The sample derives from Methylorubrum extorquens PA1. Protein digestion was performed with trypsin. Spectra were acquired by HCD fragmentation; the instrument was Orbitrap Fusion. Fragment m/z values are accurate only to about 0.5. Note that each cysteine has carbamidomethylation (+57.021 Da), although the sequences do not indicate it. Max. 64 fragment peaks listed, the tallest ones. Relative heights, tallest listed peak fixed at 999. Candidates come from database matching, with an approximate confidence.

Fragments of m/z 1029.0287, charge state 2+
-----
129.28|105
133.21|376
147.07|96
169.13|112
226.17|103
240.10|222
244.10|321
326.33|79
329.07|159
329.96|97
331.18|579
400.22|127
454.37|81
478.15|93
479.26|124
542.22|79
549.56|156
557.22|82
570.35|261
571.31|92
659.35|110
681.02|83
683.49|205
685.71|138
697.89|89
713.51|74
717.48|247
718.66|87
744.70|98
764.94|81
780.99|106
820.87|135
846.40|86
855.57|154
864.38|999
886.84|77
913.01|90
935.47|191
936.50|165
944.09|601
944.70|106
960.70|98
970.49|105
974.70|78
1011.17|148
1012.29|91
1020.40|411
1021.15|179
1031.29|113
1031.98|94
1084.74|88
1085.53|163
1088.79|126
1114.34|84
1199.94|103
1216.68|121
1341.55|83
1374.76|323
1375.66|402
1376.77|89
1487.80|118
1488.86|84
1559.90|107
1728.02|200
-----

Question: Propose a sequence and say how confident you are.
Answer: GICPAALGTKDQQPAAFSPK
ID confidence: 0.99

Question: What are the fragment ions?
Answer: 147.07 is y1; 244.10 is y2; 478.15 is y4; 549.56 is y5; 717.48 is y7; 1088.79 is y10; 1216.68 is y11; 659.35 is y12^2+; 1374.76 is y13; 1487.80 is y14; 744.70 is y14^2+; 944.09 is y18^2+; 570.35 is b6; 683.49 is b7; 1084.74 is b11; 129.28 is y1-H2O; 226.17 is y2-H2O; 400.22 is a4; 542.22 is a6; 331.18 is y3 or b3; 864.38 is y17^2+ or b17^2+; 1020.40 is precursor-H2O^2+; 571.31 is b6 isotope; 718.66 is y7 isotope; 1488.86 is y14 isotope